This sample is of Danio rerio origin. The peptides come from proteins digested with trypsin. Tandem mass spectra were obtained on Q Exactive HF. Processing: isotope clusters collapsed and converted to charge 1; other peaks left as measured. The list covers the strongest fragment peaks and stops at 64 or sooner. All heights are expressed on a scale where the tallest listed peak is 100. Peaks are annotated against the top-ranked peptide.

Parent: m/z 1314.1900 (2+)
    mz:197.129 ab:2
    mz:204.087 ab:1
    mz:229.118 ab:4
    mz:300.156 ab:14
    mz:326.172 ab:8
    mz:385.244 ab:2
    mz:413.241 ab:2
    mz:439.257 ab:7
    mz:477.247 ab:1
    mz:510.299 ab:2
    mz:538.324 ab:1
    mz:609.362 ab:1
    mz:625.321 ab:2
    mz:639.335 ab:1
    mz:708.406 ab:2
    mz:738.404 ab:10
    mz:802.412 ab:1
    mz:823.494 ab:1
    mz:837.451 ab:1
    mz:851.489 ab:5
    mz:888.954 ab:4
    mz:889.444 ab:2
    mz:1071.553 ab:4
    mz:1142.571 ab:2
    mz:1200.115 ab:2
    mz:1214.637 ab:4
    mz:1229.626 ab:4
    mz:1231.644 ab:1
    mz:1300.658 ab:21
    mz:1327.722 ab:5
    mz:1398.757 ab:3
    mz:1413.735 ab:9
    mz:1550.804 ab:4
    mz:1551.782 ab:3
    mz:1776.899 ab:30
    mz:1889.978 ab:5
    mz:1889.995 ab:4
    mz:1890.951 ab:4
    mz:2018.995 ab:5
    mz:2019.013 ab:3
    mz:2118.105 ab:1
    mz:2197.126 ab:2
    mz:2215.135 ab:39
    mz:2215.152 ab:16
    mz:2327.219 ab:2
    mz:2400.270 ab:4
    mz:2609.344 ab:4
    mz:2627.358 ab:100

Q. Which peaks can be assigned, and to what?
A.
197.129,internal PV
229.118,b2
300.156,b3
326.172,internal PVE
385.244,a4
413.241,b4
439.257,internal LPVE
477.247,internal LPEH
510.299,b5
609.362,b6
708.406,y6
738.404,b7
823.494,a8
837.451,y7
851.489,b8
888.954,y16++
1071.553,y9
1142.571,y10
1214.637,b11
1229.626,y11
1300.658,y12
1327.722,b12
1398.757,b13
1413.735,y13
1550.804,y14
1776.899,y16
1889.978,y17
2019.013,y18
2118.105,y19
2197.126,y20-H2O
2215.135,y20

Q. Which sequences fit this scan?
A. VEALPVELPEHIASASFETYAVVR (confident)

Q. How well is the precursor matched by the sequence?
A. theoretical_mz=1314.1894; error=+0.4 ppm.

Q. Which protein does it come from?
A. Vitellogenin 1 (vtg1, Q1LWN2), residues 897 to 920 (not unique: other genes encoding it, 1).

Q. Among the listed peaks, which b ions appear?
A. b2, b3, b4, b5, b6, b7, b8, b11, b12 and b13.